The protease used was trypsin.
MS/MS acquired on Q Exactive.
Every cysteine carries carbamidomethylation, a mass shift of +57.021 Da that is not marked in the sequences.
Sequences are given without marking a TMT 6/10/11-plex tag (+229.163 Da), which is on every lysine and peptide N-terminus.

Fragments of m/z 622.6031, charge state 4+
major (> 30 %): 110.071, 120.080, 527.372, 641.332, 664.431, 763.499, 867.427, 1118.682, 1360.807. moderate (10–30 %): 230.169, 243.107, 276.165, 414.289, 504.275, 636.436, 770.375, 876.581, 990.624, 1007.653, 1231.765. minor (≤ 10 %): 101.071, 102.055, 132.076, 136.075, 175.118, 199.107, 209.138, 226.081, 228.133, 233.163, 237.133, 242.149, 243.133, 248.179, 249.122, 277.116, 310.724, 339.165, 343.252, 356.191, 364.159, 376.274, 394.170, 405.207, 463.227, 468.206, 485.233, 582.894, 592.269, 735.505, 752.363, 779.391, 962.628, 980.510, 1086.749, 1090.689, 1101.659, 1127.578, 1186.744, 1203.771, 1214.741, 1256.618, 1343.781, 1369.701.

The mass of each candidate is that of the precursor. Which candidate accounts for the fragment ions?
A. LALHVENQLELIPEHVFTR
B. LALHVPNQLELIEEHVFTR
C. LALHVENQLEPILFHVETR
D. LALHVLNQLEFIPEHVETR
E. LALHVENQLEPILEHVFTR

D, peptide LALHVLNQLEFIPEHVETR.

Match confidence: near certain
Labelled peaks:
immonium H 110.071
y7 867.427
b4 664.431
b8 1118.682
b3 527.372
immonium F 120.080
y5 641.332
b5 763.499
b10 1360.807
b7 990.624
y2 276.165
b9 1231.765
b6 876.581
b2 414.289
y4 504.275
a4 636.436
int NQ 243.107
intact tag 230.169
y6 770.375
int LNQ 356.191
y1 175.118
y3 405.207
y9 1127.578
int LE 243.133
int PEH 364.159
b10-17 1343.781
immonium E 102.055
y10 1256.618
b8-17 1101.659
y8 980.510
a8 1090.689
immonium Q 101.071
b9-17 1214.741
int HV 237.133
b1 343.252
int NQLE 485.233
int EF 277.116
int LN 228.133
a9 1203.771
int HV-28 209.138
int EF-28 249.122
y6-18 752.363
a5 735.505
a7 962.628
int PEHVE 592.269
int PEHV 463.227
int QL 242.149
y11 1369.701